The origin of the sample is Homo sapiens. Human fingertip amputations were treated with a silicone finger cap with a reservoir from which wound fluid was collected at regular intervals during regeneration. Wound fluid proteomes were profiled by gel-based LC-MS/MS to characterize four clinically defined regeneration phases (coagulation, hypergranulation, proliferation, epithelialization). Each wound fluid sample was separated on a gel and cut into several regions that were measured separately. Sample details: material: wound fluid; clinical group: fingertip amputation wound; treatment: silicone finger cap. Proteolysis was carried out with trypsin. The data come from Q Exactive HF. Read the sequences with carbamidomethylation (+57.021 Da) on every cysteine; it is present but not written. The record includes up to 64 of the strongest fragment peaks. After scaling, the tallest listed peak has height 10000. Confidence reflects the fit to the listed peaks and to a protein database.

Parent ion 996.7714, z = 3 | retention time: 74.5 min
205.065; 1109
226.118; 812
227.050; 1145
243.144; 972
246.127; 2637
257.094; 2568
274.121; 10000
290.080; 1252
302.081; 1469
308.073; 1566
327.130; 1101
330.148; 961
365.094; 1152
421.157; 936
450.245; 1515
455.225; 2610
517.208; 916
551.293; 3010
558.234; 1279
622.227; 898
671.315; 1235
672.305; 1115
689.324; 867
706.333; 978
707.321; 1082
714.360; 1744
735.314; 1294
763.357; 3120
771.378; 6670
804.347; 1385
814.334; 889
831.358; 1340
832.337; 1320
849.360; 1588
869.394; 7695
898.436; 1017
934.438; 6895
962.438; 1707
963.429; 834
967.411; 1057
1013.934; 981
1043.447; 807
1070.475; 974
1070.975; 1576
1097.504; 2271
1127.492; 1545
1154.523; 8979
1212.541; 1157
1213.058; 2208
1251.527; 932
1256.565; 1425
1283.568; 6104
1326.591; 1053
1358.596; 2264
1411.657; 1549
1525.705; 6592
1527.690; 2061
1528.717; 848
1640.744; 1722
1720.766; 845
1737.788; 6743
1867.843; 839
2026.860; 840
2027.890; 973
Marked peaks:
450.245 → y_4
551.293 → y_5 +T
714.360 → y_6 +Y
771.378 → y_7 +G
934.438 → y_8 +Y
1097.504 → y_9 +Y
1154.523 → y_10 +G
1283.568 → y_11 +E
1411.657 → y_12 +K
706.333 → y_12(2+)
1525.705 → y_13 +N
763.357 → y_13(2+)
1640.744 → y_14 +N[+0.9840]
1737.788 → y_15 +P
869.394 → y_15(2+)
2026.860 → y_17 +CE
1013.934 → y_17(2+)
1070.475 → y_18(2+) +L
1127.492 → y_19(2+) +N
1212.541 → y_21(2+) +GL
274.121 → b_2 +LC
421.157 → b_3 +M[+15.9949]
622.227 → b_6 +GSG
735.314 → b_7 +L
849.360 → b_8 +N
962.438 → b_9 +L
1251.527 → b_11 +CE
1720.766 → y_15-NH3
558.234 → b_6-CH4SO
671.315 → b_7-CH4SO
831.358 → b_8-H2O
832.337 → b_8-NH3
246.127 → a_2
707.321 → a_7
205.065 → internal M[+15.9949]G
243.144 → internal NK
290.080 → internal CE
308.073 → internal CM[+15.9949]
327.130 → internal PN[+0.9840]N
365.094 → internal CM[+15.9949]G
455.225 → internal PN[+0.9840]NK
517.208 → internal NLCE
1070.975 → y_18(2+) 13C
Shortlist:
- LCM[+15.9949]GSGLNLCEPN[+0.9840]NKEGYYGYTGAFR (prob. 0.95)
PTMs: oxidation on M3 and deamidation on N13
Chemical formula: C128H190N34O43S3
Monoisotopic mass: 2987.2888 Da
Mass error: +1.2 ppm
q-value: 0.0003
Source protein: Serotransferrin (TF, P02787)
Location: 516-541
Order not fixed by the main ion series: L1-C2, G4-S5, C10-E11, G23-R26